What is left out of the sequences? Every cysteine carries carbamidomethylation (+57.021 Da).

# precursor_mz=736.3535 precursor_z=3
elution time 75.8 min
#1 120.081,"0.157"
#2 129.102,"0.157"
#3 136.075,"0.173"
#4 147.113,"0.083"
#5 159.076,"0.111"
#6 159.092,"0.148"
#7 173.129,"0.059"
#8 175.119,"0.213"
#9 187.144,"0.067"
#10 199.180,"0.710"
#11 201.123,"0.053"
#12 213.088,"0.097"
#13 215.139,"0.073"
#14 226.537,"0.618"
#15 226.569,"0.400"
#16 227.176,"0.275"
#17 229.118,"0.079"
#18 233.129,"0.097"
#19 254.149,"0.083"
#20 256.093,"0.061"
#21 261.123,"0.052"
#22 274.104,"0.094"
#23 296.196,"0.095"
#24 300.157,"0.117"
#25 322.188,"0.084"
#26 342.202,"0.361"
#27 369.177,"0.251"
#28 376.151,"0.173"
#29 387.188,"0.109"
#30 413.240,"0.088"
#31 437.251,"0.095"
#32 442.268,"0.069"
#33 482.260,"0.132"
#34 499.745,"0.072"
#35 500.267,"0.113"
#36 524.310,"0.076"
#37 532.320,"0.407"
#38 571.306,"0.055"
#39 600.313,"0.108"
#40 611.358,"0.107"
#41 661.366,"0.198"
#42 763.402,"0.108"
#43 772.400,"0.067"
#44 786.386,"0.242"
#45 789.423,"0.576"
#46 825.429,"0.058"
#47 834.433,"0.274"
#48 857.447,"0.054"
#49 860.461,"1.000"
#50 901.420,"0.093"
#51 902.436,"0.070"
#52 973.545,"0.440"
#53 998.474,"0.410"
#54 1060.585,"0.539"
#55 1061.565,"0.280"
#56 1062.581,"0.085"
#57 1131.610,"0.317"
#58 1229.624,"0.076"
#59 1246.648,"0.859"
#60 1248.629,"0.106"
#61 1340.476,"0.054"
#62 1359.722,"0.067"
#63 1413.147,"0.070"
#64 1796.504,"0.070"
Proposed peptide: TGSFKELAPYDPDWYYVR
Assignment confidence: firm, 99%
Modified residues: none
Molecular formula: C105H143N23O30
Precursor mass error: +0.7 ppm
Bonds covered: 9 of 17
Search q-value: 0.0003
Observed mass: 2206.039 Da
Ions assigned: 175.119 y1+, 437.251 y3+, 600.313 y4+, 786.386 y5+, 901.420 y6+, 998.474 y7+, 499.745 y7++, 159.076 b2+, 763.402 b7+, 834.433 b8+, 120.081 Imm-F, 136.075 Imm-Y, 159.092 Imm-W
Looks chimeric with: ILDASLAQEPIFR, charge 2, m/z 736.91; its peaks: 227.176 b2+, 322.188 y2+, 342.202 b3+, 413.240 b4+, 500.267 b5+, 532.320 y4+, 661.366 y5+, 789.423 y6+, 860.461 y7+, 973.545 y8+, 1060.585 y9+, 1131.610 y10+, 1246.648 y11+, 1359.722 y12+

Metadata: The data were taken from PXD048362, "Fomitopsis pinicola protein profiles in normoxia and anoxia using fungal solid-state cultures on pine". Organism: Fomitopsis pinicola. Digestion enzyme: trypsin. Instrument | Orbitrap Exploris 480.